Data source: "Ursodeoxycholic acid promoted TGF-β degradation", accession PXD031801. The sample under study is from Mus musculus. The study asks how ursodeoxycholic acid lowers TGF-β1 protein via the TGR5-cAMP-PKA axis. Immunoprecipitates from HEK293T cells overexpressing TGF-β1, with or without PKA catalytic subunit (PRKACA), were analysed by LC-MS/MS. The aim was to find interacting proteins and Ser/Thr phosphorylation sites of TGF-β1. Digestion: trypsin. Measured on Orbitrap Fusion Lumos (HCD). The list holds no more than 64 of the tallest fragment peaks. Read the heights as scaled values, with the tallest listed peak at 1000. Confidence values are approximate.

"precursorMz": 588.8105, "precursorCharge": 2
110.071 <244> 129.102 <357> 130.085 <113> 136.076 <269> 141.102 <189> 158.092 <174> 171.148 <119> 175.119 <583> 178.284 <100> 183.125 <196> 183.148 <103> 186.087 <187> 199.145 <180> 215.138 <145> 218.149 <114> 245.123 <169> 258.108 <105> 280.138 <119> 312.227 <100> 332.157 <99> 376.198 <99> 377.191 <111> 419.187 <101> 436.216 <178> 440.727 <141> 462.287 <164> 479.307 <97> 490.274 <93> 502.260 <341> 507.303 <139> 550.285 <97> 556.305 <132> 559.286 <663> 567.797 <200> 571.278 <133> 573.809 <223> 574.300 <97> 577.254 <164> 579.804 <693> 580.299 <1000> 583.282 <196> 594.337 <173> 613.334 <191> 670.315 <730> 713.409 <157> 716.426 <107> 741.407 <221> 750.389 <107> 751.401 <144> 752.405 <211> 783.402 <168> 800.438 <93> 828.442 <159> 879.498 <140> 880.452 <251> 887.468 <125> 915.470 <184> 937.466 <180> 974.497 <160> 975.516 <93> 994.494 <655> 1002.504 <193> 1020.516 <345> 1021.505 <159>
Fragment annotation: p-17(2+) (580.299); y6 (670.315); p-18(2+) (579.804); y10 (994.494); y1 (175.119); y8 (880.452); b7 (741.407); b1 (183.125); y5 (583.282); b10 (1002.504); b9 (915.470); y9 (937.466); y4 (436.216); y1-17 (158.092); b6 (594.337); y2-17 (245.123); y7 (783.402); b8 (828.442); a7 (713.409); y8(2+) (440.727); b5 (507.303); a9 (887.468); b3-17 (280.138); b4-17 (377.191); y4-17 (419.187); y3-17 (332.157); a5 (479.307); a8 (800.438); b5-17 (490.274)
Matches:
1. (+26)-RGGPISFSSSR (probable)
Monoisotopic mass: 1175.6047 Da
Cleavages seen: 10 of 10
Source protein: Myosin-10 (Myh10, Q61879)
Measured neutral mass: 1175.606 Da